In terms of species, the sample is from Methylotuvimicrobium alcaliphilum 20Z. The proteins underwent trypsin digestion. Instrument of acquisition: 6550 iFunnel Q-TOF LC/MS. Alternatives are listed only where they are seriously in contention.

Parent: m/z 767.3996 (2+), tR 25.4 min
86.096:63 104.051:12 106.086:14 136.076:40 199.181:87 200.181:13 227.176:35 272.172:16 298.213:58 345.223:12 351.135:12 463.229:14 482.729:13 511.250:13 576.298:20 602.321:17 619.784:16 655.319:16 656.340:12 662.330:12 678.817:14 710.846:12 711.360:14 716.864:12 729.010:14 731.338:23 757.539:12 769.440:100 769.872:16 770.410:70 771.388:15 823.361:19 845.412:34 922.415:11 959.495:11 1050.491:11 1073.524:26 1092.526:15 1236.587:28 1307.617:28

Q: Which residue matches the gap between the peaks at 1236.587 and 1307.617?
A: The difference is 71.030, which corresponds to alanine (A), residue mass 71.037.

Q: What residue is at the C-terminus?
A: Arginine (R)

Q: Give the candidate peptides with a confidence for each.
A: ILAYDLNEEQVAR
Reliability: very high

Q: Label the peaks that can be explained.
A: immonium L/I = 86.096 | immonium Y = 136.076 | a2 = 199.181 | b2 = 227.176 | b3 = 298.213 | y3 = 345.223 | b5 = 576.298 | y5 = 602.321 | y12^2 = 710.846 | y7 = 845.412 | y9 = 1073.524 | y10 = 1236.587 | y11 = 1307.617

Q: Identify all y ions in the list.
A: y3, y5, y7, y9, y10, y11 and y12.